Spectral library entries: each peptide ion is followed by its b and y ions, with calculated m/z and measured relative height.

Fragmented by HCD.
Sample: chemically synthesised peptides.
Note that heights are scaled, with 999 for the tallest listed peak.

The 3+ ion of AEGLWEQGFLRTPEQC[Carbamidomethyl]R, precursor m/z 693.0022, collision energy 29
<pre>
#1 175.119, int 30 [y1]
#2 201.087, int 260 [b2]
#3 258.108, int 390 [b3]
#4 371.193, int 60 [b4]
#5 463.208, int 40 [y3]
#6 473.730, int 30 [y7++]
#7 530.272, int 40 [y8++]
#8 557.272, int 40 [b5]
#9 603.806, int 30 [y9++]
#10 632.317, int 200 [y10++]
#11 686.314, int 10 [b6]
#12 689.304, int 50 [y5]
#13 696.346, int 340 [y11++]
#14 760.867, int 549 [y12++]
#15 790.351, int 30 [y6]
#16 853.907, int 999 [y13++]
#17 910.449, int 90 [y14++]
#18 938.960, int 529 [y15++]
#19 1003.481, int 20 [y16++]
</pre>

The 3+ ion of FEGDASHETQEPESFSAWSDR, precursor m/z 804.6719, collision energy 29
<pre>
#1 175.119, int 260 [y1]
#2 277.118, int 509 [b2]
#3 290.146, int 50 [y2]
#4 334.140, int 50 [b3]
#5 377.178, int 250 [y3]
#6 449.167, int 40 [b4]
#7 551.725, int 110 [b10++]
#8 563.257, int 440 [y4]
#9 591.265, int 599 [y10++]
#10 607.236, int 30 [b6]
#11 616.247, int 90 [b11++]
#12 634.294, int 350 [y5]
#13 664.773, int 70 [b12++]
#14 721.326, int 849 [y6]
#15 729.294, int 60 [b13++]
#16 744.295, int 80 [b7]
#17 772.810, int 50 [b14++]
#18 868.395, int 410 [y7]
#19 873.337, int 150 [b8]
#20 903.390, int 40 [y15++]
#21 946.906, int 30 [y16++]
#22 955.427, int 999 [y8]
#23 974.385, int 150 [b9]
#24 982.424, int 40 [y17++]
#25 1068.449, int 280 [y19++]
#26 1084.469, int 400 [y9]
#27 1102.444, int 230 [b10]
#28 1181.522, int 879 [y10]
#29 1231.486, int 689 [b11]
#30 1310.565, int 110 [y11]
#31 1438.623, int 30 [y12]
#32 1457.582, int 50 [b13]
#33 1539.671, int 70 [y13]
#34 1668.714, int 30 [y14]
</pre>

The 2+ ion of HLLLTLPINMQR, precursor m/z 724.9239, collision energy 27
<pre>
#1 175.119, int 173 [y1]
#2 251.150, int 999 [b2]
#3 346.229, int 269 [b6++]
#4 364.234, int 307 [b3]
#5 477.318, int 269 [b4]
#6 578.366, int 96 [b5]
#7 691.450, int 135 [b6]
#8 758.398, int 692 [y6]
#9 871.482, int 230 [y7]
#10 972.530, int 538 [y8]
#11 1085.614, int 480 [y9]
#12 1198.698, int 788 [y10]
#13 1311.782, int 96 [y11]
</pre>

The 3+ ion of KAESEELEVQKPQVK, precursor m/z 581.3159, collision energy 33
<pre>
#1 147.113, int 230 [y1]
#2 200.139, int 70 [b2]
#3 246.181, int 120 [y2]
#4 300.197, int 20 [y5++]
#5 329.182, int 70 [b3]
#6 337.653, int 20 [b6++]
#7 364.227, int 40 [y6++]
#8 374.240, int 30 [y3]
#9 394.195, int 20 [b7++]
#10 413.761, int 200 [y7++]
#11 416.214, int 20 [b4]
#12 458.717, int 60 [b8++]
#13 471.293, int 999 [y4]
#14 478.282, int 80 [y8++]
#15 534.824, int 130 [y9++]
#16 545.257, int 120 [b5]
#17 599.388, int 430 [y5]
#18 663.867, int 50 [y11++]
#19 674.299, int 519 [b6]
#20 684.854, int 30 [b12++]
#21 707.383, int 200 [y12++]
#22 727.446, int 480 [y6]
#23 748.883, int 50 [b13++]
#24 771.904, int 260 [y13++]
#25 787.383, int 390 [b7]
#26 798.417, int 80 [b14++]
#27 807.423, int 509 [y14++]
#28 826.515, int 430 [y7]
#29 916.426, int 569 [b8]
#30 955.557, int 270 [y8]
#31 1015.494, int 170 [b9]
#32 1068.641, int 90 [y9]
#33 1143.553, int 110 [b10]
#34 1197.684, int 40 [y10]
#35 1271.648, int 20 [b11]
#36 1413.758, int 20 [y12]
</pre>

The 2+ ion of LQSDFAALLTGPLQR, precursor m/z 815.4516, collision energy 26
<pre>
#1 175.119, int 80 [y1]
#2 242.150, int 609 [b2]
#3 303.178, int 40 [y2]
#4 329.182, int 100 [b3]
#5 444.209, int 140 [b4]
#6 513.314, int 300 [y4]
#7 570.336, int 899 [y5]
#8 591.277, int 80 [b5]
#9 662.314, int 110 [b6]
#10 671.383, int 989 [y6]
#11 733.352, int 190 [b7]
#12 758.910, int 30 [y14++]
#13 784.468, int 999 [y7]
#14 846.436, int 220 [b8]
#15 897.552, int 679 [y8]
#16 959.520, int 100 [b9]
#17 968.589, int 759 [y9]
#18 1039.626, int 529 [y10]
#19 1060.567, int 60 [b10]
#20 1117.589, int 20 [b11]
#21 1186.694, int 210 [y11]
#22 1301.721, int 150 [y12]
#23 1388.753, int 749 [y13]
</pre>

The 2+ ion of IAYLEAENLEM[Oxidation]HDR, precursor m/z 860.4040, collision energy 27
<pre>
#1 175.119, int 220 [y1]
#2 185.128, int 210 [b2]
#3 290.146, int 130 [y2]
#4 348.192, int 999 [b3]
#5 427.205, int 180 [y3]
#6 461.276, int 170 [b4]
#7 565.748, int 90 [y9++]
#8 574.240, int 260 [y4]
#9 590.318, int 150 [b5]
#10 630.270, int 160 [y10++]
#11 661.356, int 130 [b6]
#12 686.812, int 430 [y11++]
#13 703.283, int 320 [y5]
#14 768.343, int 819 [y12++]
#15 790.398, int 70 [b7]
#16 803.862, int 320 [y13++]
#17 816.367, int 190 [y6]
#18 904.441, int 60 [b8]
#19 930.410, int 390 [y7]
#20 1017.525, int 80 [b9]
#21 1059.452, int 500 [y8]
#22 1130.490, int 819 [y9]
#23 1259.532, int 849 [y10]
#24 1372.616, int 230 [y11]
#25 1430.662, int 60 [b12]
#26 1535.679, int 110 [y12]
#27 1545.689, int 90 [b13]
</pre>